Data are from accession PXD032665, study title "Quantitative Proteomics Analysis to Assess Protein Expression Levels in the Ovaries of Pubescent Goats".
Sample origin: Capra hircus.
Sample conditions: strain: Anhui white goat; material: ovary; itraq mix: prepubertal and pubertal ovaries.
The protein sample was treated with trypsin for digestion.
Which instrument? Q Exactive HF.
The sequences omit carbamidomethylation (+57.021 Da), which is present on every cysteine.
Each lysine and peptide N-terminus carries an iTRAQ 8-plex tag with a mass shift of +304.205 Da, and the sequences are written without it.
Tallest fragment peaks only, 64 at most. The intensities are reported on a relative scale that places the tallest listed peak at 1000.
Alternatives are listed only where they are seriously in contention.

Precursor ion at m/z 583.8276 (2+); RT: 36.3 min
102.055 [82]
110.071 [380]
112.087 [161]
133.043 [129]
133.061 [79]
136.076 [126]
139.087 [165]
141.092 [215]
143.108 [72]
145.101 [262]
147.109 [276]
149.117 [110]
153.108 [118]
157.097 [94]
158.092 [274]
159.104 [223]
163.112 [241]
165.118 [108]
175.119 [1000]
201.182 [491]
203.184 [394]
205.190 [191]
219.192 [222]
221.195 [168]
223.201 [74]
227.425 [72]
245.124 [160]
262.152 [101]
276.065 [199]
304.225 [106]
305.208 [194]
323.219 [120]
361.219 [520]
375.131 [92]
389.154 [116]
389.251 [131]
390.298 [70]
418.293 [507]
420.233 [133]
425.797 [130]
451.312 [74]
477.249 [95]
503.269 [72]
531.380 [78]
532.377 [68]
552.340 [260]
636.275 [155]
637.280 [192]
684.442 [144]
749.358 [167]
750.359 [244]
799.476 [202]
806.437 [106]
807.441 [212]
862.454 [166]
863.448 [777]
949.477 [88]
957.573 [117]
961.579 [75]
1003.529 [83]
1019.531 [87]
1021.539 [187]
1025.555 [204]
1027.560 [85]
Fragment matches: 175.119 y(1), 262.152 y(2), 361.219 y(3), 636.275 y(5), 749.358 y(6), 418.293 b(1), 531.380 b(2), 806.437 b(4), 158.092 y(1)-NH3, 245.124 y(2)-NH3, 390.298 a(1), 375.131 internal CDV, 112.087 imm R-NH3, 133.043 imm C(cam)
Candidate sequences: {"LICDVSR": "95%"}
Modified residues: only the fixed ones
Chemical formula: C42[13C]7H87N14[15N]O15S
Monoisotopic mass: 1165.6432 Da
Precursor error: -2.2 ppm
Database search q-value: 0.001
Observed mass: 1165.641 Da
Residues whose order the peaks leave open: C3-D4